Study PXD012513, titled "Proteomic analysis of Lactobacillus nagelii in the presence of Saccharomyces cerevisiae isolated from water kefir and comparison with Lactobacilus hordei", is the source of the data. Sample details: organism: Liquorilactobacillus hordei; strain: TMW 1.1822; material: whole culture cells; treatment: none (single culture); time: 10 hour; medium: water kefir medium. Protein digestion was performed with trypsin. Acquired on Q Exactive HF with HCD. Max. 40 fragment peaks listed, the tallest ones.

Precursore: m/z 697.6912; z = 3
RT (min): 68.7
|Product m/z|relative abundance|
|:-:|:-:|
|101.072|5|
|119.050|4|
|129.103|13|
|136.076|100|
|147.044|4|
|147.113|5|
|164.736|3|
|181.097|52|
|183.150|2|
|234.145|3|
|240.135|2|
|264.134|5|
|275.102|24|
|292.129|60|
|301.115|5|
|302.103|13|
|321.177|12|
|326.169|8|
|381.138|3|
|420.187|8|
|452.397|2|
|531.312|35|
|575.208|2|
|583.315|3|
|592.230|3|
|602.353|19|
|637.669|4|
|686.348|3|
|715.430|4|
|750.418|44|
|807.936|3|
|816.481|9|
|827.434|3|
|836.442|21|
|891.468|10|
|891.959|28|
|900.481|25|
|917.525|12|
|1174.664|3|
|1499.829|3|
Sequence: YQQGDPLDEKTTLAPLSSK
How sure: 99%
Mods: none | Molecular formula: C91H147N23O33 | Calculated monoisotopic mass: 2090.0532 Da | Cleavages seen: 13 of 18 | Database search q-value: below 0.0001 | From protein: Succinate-semialdehyde dehydrogenase (BSQ49_09755, A0A3Q8CAE4) | Protein positions: 291-309 | Neutral mass: 2090.052 Da | Residues the ladder does not order: Y1-Q2, P6-D8, E9-K10, P15-L16
Annotated peaks: 101.072 [immonium Q], 129.103 [y1-H2O], 136.076 [immonium Y], 147.113 [y1], 234.145 [y2], 264.134 [a2], 275.102 [b2-NH3], 292.129 [b2], 301.115 [internal QGD], 321.177 [y3], 326.169 [internal DPL], 420.187 [b3], 531.312 [y5], 575.208 [b5-NH3], 592.230 [b5], 602.353 [y6], 715.430 [y7], 750.418 [y14^2], 807.936 [y15^2], 816.481 [y8], 827.434 [y16-H2O^2], 836.442 [y16^2], 891.468 [y17-H2O^2], 891.959 [y17-NH3^2], 900.481 [y17^2], 917.525 [y9], 1174.664 [y11], 1499.829 [y14]